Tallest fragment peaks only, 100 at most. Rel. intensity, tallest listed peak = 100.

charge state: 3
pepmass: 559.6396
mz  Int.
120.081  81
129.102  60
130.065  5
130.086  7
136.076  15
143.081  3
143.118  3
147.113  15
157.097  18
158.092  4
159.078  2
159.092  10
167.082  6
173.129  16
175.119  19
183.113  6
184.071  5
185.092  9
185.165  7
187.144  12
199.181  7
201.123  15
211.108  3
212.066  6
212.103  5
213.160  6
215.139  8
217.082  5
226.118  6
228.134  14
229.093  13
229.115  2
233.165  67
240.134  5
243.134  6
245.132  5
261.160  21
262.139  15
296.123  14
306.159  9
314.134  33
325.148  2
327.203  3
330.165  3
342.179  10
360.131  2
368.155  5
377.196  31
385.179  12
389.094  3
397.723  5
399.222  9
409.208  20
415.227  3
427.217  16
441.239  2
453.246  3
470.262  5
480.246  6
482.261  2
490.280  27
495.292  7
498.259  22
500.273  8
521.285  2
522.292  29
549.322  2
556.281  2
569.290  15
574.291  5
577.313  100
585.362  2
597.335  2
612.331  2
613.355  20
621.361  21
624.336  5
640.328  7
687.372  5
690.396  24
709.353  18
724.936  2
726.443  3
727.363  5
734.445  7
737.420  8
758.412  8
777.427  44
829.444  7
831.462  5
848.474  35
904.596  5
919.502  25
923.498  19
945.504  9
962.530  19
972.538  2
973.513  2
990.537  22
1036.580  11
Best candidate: FLPSEIAAASLSLAMR (99%)
Elemental formula: C75H125N19O22S; Monoisotopic mass: 1675.8967 Da; Precursor mass error: +0.1 ppm; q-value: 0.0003; Species: Nematostella vectensis; Neutral mass: 1675.897 Da; Order not fixed by the main ion series: F1-L2, P3-E5
Peak identities: 120.081: Imm-F | 143.081: AA internal | 157.097: PS-CO internal | 158.092: y1-NH3 | 159.078: AS internal | 167.082: PS-H2O internal | 173.129: SL-CO internal | 175.119: y1 | 183.113: SL-H2O internal | 185.092: PS internal | 201.123: SL internal | 215.139: EI-CO internal | 217.082: SE internal | 233.165: a2 | 243.134: EI internal | 261.160: b2 | 296.123: PSE-H2O internal | 306.159: y2 | 314.134: PSE internal | 327.203: IAAA internal | 330.165: SEI internal | 377.196: y3 | 427.217: LPSE internal | 490.280: y4 | 498.259: PSEIA internal | 556.281: b5-H2O | 569.290: PSEIAA internal | 574.291: b5 | 577.313: y5 | 687.372: b6 | 690.396: y6 | 758.412: b7 | 777.427: y7 | 829.444: b8 | 848.474: y8 | 919.502: y9 | 972.538: y10-H2O | 973.513: y10-NH3 | 990.537: y10

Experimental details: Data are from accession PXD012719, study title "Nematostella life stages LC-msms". Taxon: Nematostella vectensis. Digestion of the proteins employed trypsin. Run on Q Exactive. The peak lists were processed by MaxQuant, which moves fragments of known charge to their 1+ m/z.